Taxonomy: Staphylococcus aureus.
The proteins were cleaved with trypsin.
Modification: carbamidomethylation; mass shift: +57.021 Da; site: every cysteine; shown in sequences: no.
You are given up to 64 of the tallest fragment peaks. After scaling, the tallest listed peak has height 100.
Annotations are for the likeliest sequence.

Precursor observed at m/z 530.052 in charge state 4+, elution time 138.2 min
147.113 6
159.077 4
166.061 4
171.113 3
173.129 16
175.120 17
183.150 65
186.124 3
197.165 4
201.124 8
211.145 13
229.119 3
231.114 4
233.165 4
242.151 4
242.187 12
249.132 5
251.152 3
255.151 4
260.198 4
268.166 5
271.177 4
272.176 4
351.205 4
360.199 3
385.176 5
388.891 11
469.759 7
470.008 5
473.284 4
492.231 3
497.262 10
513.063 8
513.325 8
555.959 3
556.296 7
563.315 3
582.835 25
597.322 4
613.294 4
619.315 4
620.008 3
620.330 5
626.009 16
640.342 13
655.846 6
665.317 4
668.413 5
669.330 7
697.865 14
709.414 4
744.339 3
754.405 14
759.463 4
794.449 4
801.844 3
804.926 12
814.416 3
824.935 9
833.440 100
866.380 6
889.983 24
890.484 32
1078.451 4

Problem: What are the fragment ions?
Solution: internal GT = 159.077; internal IG = 171.113; y1+ = 175.120; internal PI-CO = 183.150; internal LD-CO = 201.124; internal PI = 211.145; internal LD = 229.119; b2+ = 242.187; y4++ = 249.132; internal PIG = 268.166; y3+ = 360.199; y10+++ = 388.891; y17++++ = 469.759; y17++++ isotope = 470.008; y4+ = 497.262; y15+++ = 555.959; y10++ = 582.835; y17+++ = 626.009; y11++ = 640.342; y12++ = 697.865; y6+ = 709.414; y13++ = 754.405; y14++ = 804.926; y15-NH3++ = 824.935; y15++ = 833.440; y16++ = 889.983; y16++ isotope = 890.484

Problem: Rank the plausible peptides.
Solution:
- IKPIGTLDDGRLELVHNAR (confidence 0.99)